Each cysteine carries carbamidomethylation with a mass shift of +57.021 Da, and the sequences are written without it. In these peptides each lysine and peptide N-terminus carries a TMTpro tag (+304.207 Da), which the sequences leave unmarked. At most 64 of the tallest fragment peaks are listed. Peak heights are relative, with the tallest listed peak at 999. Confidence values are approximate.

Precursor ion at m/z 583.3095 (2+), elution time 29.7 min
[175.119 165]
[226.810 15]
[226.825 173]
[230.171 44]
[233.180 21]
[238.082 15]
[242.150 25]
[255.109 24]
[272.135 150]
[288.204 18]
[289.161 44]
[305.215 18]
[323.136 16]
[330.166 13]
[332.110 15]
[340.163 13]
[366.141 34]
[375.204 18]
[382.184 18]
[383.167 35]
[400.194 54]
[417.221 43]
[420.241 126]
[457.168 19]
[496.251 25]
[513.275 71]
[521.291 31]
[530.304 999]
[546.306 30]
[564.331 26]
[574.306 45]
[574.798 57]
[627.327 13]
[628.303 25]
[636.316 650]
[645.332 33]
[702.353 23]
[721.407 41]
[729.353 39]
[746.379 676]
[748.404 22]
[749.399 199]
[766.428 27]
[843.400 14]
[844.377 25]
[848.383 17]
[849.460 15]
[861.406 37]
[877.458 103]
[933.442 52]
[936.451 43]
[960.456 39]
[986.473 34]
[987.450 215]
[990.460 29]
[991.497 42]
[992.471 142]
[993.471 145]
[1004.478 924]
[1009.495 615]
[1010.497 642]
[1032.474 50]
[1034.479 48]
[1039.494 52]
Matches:
1) DTDLQNR, probability 99%
Calculated mass: 1164.6060 Da | Share of listed intensity explained: 49% | Backbone bonds with an ion: 6 of 6 | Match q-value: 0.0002 | Protein match: Tail-specific protease (prc, Q6MP94) | Position in protein: 54-60 | Stretches of unproven order: none
Explained peaks: 175.119: y(1); 242.150: LQ internal; 272.135: y(2)-NH3; 289.161: y(2); 305.215: whole tag; 330.166: TDL internal; 400.194: y(3)-NH3; 417.221: y(3); 420.241: b(1); 513.275: y(4)-NH3; 521.291: b(2); 530.304: y(4); 574.306: parent-H2O(2+); 574.798: parent-NH3(2+); 627.327: y(5)-H2O; 628.303: y(5)-NH3; 636.316: b(3); 645.332: y(5); 721.407: a(4); 729.353: y(6)-NH3; 746.379: y(6); 749.399: b(4); 849.460: a(5); 877.458: b(5); 991.497: b(6)

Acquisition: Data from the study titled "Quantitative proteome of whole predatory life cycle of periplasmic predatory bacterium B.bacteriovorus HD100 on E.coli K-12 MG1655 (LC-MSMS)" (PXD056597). Sample from Bdellovibrio bacteriovorus HD100. Experimental condition: strain: HD100 and K-12 MG1655; material: cell pellet; genotype: wild type; medium: Ca/HEPES buffer. The proteins were cleaved with trypsin. These spectra were measured on Orbitrap Fusion Lumos.